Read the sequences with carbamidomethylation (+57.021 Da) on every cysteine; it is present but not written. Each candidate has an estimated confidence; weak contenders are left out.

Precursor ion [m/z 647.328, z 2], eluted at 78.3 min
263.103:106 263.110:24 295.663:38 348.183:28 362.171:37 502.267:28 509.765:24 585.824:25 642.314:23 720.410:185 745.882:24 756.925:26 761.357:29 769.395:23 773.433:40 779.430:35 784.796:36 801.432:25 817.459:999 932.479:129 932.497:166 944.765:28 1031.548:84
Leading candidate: DFVDPPTSLFR
ID confidence: 0.90
Modifications: none; Theoretical neutral mass: 1292.6401 Da; Intensity explained: 71%; Backbone bonds with an ion: 4 of 10; Neutral mass: 1292.641 Da; Stretches of unproven order: D1-F2, P6-R11
Assigned peaks:
263.103,b2
362.171,b3
720.410,y6
817.459,y7
932.479,y8
1031.548,y9

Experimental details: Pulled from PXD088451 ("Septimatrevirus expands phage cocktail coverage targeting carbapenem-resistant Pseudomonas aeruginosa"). Septimatrevirus and Pbunavirus phages were isolated and characterized for host range against carbapenem-resistant Pseudomonas aeruginosa, cytotoxicity and cocktail stability. Proteomics was used to characterize a purified phage preparation (virion proteins); a single run is deposited. The enzyme used for digestion was trypsin. The instrument used was timsTOF HT.